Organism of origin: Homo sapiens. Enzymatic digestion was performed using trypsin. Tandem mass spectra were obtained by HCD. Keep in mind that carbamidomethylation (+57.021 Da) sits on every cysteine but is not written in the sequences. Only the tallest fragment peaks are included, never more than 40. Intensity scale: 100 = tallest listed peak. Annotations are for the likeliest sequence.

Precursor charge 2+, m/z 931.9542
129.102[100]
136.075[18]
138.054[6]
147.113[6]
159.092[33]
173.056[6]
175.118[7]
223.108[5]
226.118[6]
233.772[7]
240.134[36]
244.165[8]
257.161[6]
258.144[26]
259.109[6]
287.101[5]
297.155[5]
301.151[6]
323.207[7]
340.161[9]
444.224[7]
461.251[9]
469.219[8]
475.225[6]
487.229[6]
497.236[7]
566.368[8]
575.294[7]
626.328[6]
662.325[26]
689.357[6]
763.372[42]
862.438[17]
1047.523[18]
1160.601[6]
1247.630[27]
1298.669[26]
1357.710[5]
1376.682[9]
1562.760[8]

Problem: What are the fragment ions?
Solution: 129.102 y1-18 | 147.113 y1 | 159.092 immonium W | 173.056 b1 | 257.161 y2-18 | 258.144 y2-17 | 301.151 b2 | 444.224 y3-17 | 461.251 y3 | 469.219 b3-18 | 487.229 b3 | 575.294 y4 | 662.325 y5 | 763.372 y6 | 862.438 y7 | 1047.523 y9 | 1160.601 y10 | 1247.630 y11 | 1376.682 y12 | 1562.760 y13

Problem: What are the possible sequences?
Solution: [Carbamyl]-EKWESLNAVTSNWQK [99%]

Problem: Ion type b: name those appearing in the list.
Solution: b1, b2 and b3.

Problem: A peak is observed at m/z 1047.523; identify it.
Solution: Peak at m/z 1047.523, assigned y9: the last 9 residues (NAVTSNWQK), charge 1+.